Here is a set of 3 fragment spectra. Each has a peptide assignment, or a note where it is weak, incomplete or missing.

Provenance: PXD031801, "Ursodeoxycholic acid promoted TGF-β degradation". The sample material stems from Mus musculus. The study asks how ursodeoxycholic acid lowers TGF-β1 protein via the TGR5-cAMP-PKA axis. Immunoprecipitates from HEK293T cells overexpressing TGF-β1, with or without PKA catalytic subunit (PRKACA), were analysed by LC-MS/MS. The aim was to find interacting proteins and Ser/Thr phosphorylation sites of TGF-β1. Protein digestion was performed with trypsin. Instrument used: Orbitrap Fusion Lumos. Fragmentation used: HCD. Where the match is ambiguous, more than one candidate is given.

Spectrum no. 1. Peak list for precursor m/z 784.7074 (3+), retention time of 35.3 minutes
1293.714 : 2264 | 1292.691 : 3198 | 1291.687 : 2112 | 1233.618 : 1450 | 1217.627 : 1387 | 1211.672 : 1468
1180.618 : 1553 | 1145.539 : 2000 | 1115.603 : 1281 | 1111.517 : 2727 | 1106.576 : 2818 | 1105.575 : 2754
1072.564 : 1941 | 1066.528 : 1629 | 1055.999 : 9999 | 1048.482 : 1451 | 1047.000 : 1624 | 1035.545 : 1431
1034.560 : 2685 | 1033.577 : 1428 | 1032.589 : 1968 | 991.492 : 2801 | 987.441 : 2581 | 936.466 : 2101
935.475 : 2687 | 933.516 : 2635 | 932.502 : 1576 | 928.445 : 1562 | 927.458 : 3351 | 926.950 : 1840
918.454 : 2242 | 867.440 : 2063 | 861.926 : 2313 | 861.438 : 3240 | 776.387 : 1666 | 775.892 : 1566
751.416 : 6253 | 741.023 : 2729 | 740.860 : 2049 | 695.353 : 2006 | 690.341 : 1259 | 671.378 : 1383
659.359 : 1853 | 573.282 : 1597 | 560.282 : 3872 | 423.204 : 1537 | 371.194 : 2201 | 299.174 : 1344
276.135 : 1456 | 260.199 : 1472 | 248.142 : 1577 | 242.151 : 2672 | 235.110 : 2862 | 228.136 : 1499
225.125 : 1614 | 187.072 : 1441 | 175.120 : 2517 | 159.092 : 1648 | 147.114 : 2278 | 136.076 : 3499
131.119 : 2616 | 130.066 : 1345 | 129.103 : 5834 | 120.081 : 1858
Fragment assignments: y1 175.12 | y6 751.42 | y9 1066.53 | y12^2 740.86 | y14^2 861.44 | y15^2 926.95 | y17^2 1056.00 | b2 242.15 | b3 371.19 | y15-NH3^2 918.45 | y17-H2O^2 1047.00 | y18-NH3^2 1111.52 | b2-NH3 225.13 | imm. F 120.08 | y15^2 M+1 927.46
First choice: LQEEMLQREEAES(fo)TLQSFR
Probability correct: 35%

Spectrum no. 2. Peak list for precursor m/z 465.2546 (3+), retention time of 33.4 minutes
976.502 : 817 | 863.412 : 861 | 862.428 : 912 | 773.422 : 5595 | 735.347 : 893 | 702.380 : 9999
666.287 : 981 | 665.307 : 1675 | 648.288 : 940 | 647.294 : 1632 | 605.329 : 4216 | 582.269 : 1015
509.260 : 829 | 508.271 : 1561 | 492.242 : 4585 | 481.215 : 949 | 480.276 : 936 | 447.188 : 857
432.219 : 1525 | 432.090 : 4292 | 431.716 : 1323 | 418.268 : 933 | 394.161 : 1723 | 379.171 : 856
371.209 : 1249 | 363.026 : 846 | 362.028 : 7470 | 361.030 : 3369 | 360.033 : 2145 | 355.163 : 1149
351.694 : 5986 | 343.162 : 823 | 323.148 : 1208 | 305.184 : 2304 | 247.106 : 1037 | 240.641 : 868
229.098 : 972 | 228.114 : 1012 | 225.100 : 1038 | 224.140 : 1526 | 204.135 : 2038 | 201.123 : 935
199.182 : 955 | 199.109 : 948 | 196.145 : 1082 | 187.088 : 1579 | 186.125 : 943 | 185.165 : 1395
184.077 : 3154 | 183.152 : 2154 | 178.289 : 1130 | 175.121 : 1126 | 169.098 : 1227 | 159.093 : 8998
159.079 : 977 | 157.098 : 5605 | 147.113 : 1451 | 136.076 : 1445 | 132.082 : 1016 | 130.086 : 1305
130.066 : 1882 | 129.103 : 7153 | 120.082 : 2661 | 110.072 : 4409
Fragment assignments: y1 147.11 | y2 204.14 | y3 305.18 | y4 418.27 | b7 863.41 | b8 976.50 | y1-H2O 129.10 | y1-NH3 130.09 | y2-H2O 186.13 | y4-NH3^2 201.12 | b2-H2O 224.14 | b3-H2O 371.21 | b4-H2O 508.27 | b4-NH3 509.26 | b5-H2O 605.33 | b6-NH3 735.35 | imm. H 110.07 | imm. F 120.08
First choice: QLFHPEQ(-nh3)LITGK
Probability correct: 30%

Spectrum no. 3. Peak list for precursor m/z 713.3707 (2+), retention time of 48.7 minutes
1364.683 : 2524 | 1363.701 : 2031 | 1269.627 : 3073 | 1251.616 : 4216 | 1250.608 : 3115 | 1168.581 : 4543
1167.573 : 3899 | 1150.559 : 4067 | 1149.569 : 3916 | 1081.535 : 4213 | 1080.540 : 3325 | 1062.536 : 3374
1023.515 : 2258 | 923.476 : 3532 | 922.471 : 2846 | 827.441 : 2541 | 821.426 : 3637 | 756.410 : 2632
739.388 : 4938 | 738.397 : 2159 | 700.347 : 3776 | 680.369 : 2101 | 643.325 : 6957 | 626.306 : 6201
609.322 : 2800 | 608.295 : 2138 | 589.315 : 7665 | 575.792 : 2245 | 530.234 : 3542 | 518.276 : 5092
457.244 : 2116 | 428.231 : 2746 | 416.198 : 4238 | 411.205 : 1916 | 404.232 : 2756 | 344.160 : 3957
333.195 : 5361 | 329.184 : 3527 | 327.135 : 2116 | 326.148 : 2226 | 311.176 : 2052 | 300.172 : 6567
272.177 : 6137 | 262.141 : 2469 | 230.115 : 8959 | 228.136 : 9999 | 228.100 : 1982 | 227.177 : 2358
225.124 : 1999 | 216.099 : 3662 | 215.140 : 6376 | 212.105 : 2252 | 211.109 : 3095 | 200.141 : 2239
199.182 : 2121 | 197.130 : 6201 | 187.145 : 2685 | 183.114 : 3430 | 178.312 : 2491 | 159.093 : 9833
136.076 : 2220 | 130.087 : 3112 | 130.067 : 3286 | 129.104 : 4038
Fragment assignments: y2 262.14 | y5 609.32 | y6 680.37 | y7 827.44 | b2 215.14 | b3 329.18 | y1-H2O 129.10 | y1-NH3 130.09 | y9-NH3 1080.54 | b2-H2O 197.13 | b3-H2O 311.18 | a2 187.15 | y9-NH3 M+1 1081.54
First choice: TLNNK(fo)FASFIDK
Probability correct: 40%